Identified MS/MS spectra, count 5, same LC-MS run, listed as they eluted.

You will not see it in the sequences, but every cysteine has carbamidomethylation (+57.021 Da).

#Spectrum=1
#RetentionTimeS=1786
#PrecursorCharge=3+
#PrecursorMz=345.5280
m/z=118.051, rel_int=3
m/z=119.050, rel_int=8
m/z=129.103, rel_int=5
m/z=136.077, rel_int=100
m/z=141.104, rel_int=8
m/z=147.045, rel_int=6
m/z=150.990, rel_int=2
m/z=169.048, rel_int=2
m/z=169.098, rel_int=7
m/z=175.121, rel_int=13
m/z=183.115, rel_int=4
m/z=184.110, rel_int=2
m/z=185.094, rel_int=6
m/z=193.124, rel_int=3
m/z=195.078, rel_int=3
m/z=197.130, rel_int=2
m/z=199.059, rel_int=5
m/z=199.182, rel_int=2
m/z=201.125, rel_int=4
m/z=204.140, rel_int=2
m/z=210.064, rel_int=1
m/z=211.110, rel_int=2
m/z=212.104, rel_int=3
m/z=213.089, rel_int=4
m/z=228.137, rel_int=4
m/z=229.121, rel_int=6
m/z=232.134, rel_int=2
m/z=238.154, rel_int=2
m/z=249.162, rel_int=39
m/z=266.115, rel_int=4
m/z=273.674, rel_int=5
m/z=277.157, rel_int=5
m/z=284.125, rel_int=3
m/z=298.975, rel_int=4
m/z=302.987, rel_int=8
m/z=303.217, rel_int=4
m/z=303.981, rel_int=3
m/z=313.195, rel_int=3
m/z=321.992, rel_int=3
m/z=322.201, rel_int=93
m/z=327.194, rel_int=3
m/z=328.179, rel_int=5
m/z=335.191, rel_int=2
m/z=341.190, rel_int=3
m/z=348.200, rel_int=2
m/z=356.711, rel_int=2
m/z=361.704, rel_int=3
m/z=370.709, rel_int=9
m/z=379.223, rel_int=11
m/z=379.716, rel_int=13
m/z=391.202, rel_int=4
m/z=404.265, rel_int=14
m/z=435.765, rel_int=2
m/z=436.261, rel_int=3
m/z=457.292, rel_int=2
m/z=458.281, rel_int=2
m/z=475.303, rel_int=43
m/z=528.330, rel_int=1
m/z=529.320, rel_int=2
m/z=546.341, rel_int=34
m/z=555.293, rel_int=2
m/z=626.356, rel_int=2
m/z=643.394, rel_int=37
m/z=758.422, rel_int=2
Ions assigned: y1 175.121, y2 303.217, y3 404.265, y4 475.303, y4(2+) 238.154, y5 546.341, y5(2+) 273.674, y6 643.394, y6(2+) 322.201, y7 758.422, y7(2+) 379.716, y8(2+) 436.261, b2 277.157, y4-H2O 457.292, y4-NH3 458.281, y5-H2O 528.330, y5-NH3 529.320, y6-H2O(2+) 313.195, y7-H2O(2+) 370.709, a2 249.162, PA-CO internal 141.104, PA internal 169.098, N[+0.9840]P-CO internal 185.094, IN[+0.9840]-CO internal 201.125, N[+0.9840]P internal 213.089, IN[+0.9840] internal 229.121, N[+0.9840]PA internal 284.125, immonium Y 136.077
Peptide call: YIN[+0.9840]PAATKR
Match probability: 0.99
Bond coverage: 8 of 8
Species: Homo sapiens

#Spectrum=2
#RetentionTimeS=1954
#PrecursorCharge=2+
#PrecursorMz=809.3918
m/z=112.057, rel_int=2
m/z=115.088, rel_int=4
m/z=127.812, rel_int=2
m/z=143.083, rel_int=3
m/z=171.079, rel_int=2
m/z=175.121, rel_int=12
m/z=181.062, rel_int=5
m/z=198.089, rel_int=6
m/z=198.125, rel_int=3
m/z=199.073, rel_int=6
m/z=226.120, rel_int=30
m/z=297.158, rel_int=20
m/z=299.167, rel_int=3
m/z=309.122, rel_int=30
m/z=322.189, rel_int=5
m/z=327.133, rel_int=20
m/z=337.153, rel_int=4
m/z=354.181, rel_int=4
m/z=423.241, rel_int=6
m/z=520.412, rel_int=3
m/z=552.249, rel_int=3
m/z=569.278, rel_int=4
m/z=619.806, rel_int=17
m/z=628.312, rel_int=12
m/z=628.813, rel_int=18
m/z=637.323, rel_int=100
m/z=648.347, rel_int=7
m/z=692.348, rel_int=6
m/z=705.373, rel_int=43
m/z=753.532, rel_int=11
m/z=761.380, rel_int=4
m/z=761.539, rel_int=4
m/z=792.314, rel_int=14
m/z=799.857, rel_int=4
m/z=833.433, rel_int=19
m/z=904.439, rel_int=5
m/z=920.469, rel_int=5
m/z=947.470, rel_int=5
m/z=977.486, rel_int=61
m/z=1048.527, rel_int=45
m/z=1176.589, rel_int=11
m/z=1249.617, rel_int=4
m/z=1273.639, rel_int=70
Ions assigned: y1 175.121, y2 322.189, y3 423.241, y5 648.347, y6 705.373, y7 833.433, y8 920.469, y9 977.486, y10 1048.527, y11 1176.589, y12 1273.639, y12(2+) 637.323, y12-H2O(2+) 628.312, y12-NH3(2+) 628.813, y13-H2O(2+) 692.348, b2-H2O 199.073, b3-H2O 327.133, b5-H2O 552.249, QP-CO internal 198.125, QP internal 226.120, PQA internal 297.158, QPQ internal 354.181
Peptide call: [+42.0106]-SSQPQAGSQGPQTFR
Match probability: 0.99
Bond coverage: 11 of 14
Species: Homo sapiens

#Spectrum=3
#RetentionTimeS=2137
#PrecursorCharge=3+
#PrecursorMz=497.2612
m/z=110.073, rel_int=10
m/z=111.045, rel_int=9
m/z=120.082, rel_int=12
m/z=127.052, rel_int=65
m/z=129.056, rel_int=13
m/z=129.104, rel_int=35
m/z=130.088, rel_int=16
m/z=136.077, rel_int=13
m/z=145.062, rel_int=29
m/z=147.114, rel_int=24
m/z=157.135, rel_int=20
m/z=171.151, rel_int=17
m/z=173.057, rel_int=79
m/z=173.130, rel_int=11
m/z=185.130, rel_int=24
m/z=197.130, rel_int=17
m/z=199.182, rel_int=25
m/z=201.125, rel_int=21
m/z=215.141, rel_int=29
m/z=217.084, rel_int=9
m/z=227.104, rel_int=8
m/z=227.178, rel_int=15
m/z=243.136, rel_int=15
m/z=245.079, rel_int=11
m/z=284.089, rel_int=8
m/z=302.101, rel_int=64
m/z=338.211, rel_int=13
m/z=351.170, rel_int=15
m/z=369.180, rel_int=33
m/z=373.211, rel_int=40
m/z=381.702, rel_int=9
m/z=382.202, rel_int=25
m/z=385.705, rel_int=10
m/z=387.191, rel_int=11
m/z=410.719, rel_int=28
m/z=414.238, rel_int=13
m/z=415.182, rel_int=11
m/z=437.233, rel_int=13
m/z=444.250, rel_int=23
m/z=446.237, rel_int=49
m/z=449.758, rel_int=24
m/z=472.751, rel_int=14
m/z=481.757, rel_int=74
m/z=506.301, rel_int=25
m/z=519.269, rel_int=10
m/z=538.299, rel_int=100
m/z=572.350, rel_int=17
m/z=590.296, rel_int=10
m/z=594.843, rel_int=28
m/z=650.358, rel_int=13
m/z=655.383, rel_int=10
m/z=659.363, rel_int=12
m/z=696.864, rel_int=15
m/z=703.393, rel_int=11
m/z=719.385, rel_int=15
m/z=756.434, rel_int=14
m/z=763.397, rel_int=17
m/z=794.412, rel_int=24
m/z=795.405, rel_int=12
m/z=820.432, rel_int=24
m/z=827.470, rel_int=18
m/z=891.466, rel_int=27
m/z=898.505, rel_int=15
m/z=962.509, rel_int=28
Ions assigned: y1 147.114, y3 373.211, y4 444.250, y5 572.350, y6 719.385, y7 820.432, y7(2+) 410.719, y8 891.466, y8(2+) 446.237, y9 962.509, y9(2+) 481.757, y10(2+) 538.299, y11(2+) 594.843, y12(2+) 659.363, b2 173.057, b3 302.101, b4 415.182, y1-H2O 129.104, y1-NH3 130.088, y6-CH4SO 655.383, y7-CH4SO 756.434, y8-CH4SO 827.470, y8-CH4SO(2+) 414.238, y8-H2O(2+) 437.233, y9-CH4SO 898.505, y9-CH4SO(2+) 449.758, y9-H2O(2+) 472.751, y10-CH4SO(2+) 506.301, y12-H2O(2+) 650.358, b3-H2O 284.089, a2 145.062, a4 387.191, LA-CO internal 157.135, LA internal 185.130, IL-CO internal 199.182, EI-CO internal 215.141, DE-CO internal 217.084, PE internal 227.104, IL internal 227.178, EI internal 243.136, DE internal 245.079
Peptide call: GDEILAATM[+15.9949]KAPEK
Match probability: 0.99
Bond coverage: 11 of 13
Species: Homo sapiens

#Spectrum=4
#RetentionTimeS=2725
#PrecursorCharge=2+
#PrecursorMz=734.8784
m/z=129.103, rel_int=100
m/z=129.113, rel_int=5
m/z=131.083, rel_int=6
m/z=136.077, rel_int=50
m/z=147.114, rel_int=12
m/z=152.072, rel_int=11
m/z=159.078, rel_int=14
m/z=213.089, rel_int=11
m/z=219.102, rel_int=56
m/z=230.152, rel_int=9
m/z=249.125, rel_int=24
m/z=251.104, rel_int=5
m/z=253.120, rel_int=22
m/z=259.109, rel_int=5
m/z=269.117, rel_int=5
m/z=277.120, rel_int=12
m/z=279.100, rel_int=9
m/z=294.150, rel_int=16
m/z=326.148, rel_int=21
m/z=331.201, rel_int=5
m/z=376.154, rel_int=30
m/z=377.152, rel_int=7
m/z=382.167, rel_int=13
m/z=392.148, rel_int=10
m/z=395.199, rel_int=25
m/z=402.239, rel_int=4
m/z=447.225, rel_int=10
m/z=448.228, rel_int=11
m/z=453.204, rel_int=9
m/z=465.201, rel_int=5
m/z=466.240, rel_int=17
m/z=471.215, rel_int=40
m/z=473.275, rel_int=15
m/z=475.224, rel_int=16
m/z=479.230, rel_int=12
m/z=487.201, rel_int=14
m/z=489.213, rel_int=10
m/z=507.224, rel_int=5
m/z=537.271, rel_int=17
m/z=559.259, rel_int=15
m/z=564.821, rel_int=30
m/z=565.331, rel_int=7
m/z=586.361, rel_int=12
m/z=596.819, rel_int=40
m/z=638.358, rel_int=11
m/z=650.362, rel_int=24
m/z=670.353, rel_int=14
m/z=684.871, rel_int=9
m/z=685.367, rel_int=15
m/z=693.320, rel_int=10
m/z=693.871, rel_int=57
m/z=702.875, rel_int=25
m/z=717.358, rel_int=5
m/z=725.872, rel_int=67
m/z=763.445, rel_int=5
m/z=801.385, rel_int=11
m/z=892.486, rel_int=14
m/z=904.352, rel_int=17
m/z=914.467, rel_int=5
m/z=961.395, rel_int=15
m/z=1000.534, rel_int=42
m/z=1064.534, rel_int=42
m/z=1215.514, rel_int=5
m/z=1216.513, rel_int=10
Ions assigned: y1 147.114, y2 294.150, y3 395.199, y4 466.240, y5 537.271, y6 650.362, y7 763.445, y8 892.486, y10 1064.534, y11(2+) 596.819, y12(2+) 670.353, b2 277.120, y1-H2O 129.103, y2-CH4SO 230.152, y3-CH4SO 331.201, y4-CH4SO 402.239, y4-H2O 448.228, y5-CH4SO 473.275, y6-CH4SO 586.361, y10-CH4SO 1000.534, y11-CH4SO(2+) 564.821, y12-CH4SO(2+) 638.358, b2-H2O 259.109, b5-H2O 559.259, b7-H2O 801.385, b8-H2O 914.467, a2 249.125, parent-CH4SO(2+) 702.875, parent-H2O(2+) 725.872
Peptide call: EFKGDEILAATM[+15.9949]K
Match probability: 0.99
Bond coverage: 11 of 12
Species: Homo sapiens

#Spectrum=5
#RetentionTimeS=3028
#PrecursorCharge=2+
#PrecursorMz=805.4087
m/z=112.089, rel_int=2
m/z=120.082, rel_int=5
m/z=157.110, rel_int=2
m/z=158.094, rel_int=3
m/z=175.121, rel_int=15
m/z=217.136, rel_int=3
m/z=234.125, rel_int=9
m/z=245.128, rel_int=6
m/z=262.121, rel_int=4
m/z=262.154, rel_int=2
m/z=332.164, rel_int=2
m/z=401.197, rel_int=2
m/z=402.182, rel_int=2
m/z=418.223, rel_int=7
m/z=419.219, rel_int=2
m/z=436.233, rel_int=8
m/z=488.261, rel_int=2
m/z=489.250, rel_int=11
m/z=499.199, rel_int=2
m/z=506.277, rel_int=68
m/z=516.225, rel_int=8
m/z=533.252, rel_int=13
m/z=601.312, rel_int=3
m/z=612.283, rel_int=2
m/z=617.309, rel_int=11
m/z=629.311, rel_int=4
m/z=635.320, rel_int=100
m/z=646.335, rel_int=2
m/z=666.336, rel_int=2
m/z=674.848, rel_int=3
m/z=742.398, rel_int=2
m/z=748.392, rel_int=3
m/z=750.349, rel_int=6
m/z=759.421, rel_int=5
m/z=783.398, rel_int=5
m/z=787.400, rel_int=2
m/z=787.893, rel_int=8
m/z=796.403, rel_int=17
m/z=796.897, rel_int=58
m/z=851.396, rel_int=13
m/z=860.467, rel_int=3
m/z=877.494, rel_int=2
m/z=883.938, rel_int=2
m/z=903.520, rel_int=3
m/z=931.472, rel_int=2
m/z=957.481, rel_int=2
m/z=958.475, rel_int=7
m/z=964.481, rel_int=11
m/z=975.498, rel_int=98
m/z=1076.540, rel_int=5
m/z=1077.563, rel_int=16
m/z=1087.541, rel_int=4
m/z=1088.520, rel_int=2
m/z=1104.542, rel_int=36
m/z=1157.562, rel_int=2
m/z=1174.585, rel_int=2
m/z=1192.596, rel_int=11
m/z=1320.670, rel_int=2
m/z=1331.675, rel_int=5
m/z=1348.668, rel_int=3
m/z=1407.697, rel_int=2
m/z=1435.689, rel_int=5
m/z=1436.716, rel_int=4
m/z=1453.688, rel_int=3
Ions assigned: y1 175.121, y2 262.154, y4 506.277, y5 635.320, y6 750.349, y7 851.396, y8 964.481, y9 1077.563, y10 1192.596, y11(2+) 674.848, y12(2+) 748.392, b2 262.121, b3 418.223, b4 533.252, b5 646.335, b6 759.421, b7 860.467, b8 975.498, b9 1104.542, b11 1348.668, b12 1435.689, y1-H2O 157.110, y1-NH3 158.094, y2-NH3 245.128, y4-H2O 488.261, y4-NH3 489.250, y5-H2O 617.309, y10-H2O 1174.585, y11-NH3 1331.675, y11-NH3(2+) 666.336, b3-NH3 401.197, b4-NH3 516.225, b5-NH3 629.311, b6-NH3 742.398, b8-H2O 957.481, b8-NH3 958.475, a2 234.125, a9 1076.540, a11 1320.670, a12 1407.697, parent-H2O(2+) 796.403, parent-NH3(2+) 796.897, PFS internal 332.164, immonium R-NH3 112.089, immonium F 120.082
Peptide call: NFRDLLTDEPFSR
Match probability: 0.99
Bond coverage: 11 of 12
Species: Homo sapiens

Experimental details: Taxonomy: Homo sapiens. Proteins were subjected to digestion with trypsin. Fragmentation type: HCD.